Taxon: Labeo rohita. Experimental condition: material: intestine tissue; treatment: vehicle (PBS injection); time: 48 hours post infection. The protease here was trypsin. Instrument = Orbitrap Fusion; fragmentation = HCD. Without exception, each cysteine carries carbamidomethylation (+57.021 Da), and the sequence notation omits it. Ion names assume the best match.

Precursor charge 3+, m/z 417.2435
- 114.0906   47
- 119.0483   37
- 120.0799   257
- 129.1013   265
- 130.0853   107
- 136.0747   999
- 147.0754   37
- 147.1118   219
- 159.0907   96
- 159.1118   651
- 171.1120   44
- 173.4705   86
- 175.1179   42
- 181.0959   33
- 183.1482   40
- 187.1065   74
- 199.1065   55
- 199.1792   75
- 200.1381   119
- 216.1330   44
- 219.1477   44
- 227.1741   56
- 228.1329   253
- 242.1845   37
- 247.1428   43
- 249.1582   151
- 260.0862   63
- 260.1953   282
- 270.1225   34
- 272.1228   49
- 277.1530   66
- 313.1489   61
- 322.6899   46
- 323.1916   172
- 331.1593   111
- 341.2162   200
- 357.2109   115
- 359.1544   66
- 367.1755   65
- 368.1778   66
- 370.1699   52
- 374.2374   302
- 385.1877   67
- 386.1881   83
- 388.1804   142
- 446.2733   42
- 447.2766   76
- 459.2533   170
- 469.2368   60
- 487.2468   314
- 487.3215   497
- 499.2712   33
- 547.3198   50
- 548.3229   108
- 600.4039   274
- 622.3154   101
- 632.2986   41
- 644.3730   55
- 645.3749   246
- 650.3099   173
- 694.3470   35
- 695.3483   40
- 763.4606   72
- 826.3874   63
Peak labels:
129.1013: y1-H2O+
130.0853: y1-NH3+
136.0747: Y immonium
147.1118: y1+
159.1118: y3++
228.1329: int. GGL
242.1845: y2-H2O+
260.0862: b3+
260.1953: y2+
331.1593: a4+
357.2109: b7++
359.1544: b4+
374.2374: y4+
459.2533: a5+
469.2368: b5-H2O+
487.2468: b5+
763.4606: y7+
Putative IDs: {"DSGVKLLYGGLK": "very strong, 99%"}
Modified residues: none; Monoisotopic mass: 1248.7078 Da; Matched intensity: 49%; Cleavages seen: 8 of 11; From protein: NLR family CARD domain-containing protein 3 (H4Q32_025318, A0ABQ8L6Z1); Neutral mass: 1248.709 Da; Order taken from the database: D1-G3